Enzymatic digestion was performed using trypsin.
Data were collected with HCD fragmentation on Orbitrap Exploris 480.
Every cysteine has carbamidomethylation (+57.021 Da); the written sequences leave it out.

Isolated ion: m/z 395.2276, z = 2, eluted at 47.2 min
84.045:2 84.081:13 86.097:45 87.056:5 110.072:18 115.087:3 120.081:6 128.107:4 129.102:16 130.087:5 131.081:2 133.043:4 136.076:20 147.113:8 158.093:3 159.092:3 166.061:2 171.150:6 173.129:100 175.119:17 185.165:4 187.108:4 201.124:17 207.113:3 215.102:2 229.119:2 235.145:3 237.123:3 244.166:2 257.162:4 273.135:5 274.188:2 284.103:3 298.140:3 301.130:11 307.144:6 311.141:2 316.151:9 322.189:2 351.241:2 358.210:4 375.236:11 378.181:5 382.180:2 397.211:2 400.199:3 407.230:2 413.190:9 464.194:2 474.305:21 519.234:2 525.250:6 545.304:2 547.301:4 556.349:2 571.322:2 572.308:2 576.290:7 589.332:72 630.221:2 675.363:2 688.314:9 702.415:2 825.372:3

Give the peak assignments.
175.119 y1 +R, 274.188 y2 +V, 375.236 y3 +T, 474.305 y4 +V, 589.332 y5 +D, 702.415 y6 +L, 201.124 b2 +SL, 316.151 b3 +D, 158.093 y1-17, 257.162 y2-17, 358.210 y3-17, 571.322 y5-18, 572.308 y5-17, 298.140 b3-18, 397.211 b4-18, 173.129 a2, 187.108 int(DV-28), 215.102 int(DV), 229.119 int(LD), 86.097 Imm-L/I

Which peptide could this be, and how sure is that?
{"SLDVTVR": "99%"}

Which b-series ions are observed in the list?
b2 and b3.

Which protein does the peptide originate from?
Phosphotransferase (A0A8R2RB69), residues 222 to 228 (other genes whose proteins hold it: 1).